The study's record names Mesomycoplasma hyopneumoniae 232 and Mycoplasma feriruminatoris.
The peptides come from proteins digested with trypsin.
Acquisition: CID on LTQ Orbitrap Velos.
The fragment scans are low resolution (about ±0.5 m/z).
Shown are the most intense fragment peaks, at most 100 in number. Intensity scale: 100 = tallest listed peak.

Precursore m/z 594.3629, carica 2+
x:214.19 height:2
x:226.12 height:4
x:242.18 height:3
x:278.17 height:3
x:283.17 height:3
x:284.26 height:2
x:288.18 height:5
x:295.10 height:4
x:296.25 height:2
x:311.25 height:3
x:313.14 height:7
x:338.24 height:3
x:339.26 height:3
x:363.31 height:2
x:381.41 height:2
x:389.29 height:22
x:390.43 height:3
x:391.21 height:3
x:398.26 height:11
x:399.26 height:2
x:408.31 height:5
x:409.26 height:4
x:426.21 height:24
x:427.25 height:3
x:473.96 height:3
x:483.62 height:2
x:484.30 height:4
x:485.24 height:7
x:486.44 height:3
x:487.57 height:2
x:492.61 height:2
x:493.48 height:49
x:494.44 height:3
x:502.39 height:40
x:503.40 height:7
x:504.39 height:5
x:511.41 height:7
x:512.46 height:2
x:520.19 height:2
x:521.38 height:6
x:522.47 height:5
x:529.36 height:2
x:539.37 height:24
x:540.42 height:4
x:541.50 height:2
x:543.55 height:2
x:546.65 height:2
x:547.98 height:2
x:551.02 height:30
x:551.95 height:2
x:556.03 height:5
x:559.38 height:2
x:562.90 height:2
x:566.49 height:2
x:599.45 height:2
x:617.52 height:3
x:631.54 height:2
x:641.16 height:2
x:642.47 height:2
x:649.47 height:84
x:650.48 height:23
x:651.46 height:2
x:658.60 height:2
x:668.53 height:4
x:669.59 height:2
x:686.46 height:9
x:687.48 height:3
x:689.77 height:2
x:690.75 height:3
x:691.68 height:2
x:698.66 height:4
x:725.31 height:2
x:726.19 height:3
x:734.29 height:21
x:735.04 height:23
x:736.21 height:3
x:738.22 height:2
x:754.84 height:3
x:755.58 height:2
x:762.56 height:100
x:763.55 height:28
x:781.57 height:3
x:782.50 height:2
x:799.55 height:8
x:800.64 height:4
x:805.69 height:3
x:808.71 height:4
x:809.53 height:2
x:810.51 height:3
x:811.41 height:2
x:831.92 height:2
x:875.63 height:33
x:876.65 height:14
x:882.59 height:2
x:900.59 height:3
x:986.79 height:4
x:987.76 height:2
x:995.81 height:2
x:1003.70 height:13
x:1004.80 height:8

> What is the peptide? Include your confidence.
SPQILFLTLR, 0.99

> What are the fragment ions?
288.18	y2+
295.10	b3-H2O+
313.14	b3+
389.29	y3+
390.43	y3+ M+1
398.26	a4+
408.31	b4-H2O+
426.21	b4+
427.25	b4+ M+1
493.48	y8-H2O++
502.39	y4+
503.40	y4+ M+1
511.41	a5+
521.38	b5-H2O+
539.37	b5+
540.42	b5+ M+1
551.02	y9++
649.47	y5+
650.48	y5+ M+1
668.53	b6-H2O+
669.59	b6-H2O+ M+1
686.46	b6+
687.48	b6+ M+1
762.56	y6+
763.55	y6+ M+1
781.57	b7-H2O+
799.55	b7+
800.64	b7+ M+1
875.63	y7+
876.65	y7+ M+1
900.59	b8+
1003.70	y8+
1004.80	y8+ M+1

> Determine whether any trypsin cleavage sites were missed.
No missed cleavages.

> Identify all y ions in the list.
y2, y3, y4, y5, y6, y7, y8 and y9.

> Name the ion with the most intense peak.
Assignment for m/z 762.56: y6+, i.e. the last 6 residues (LFLTLR), charge 1+.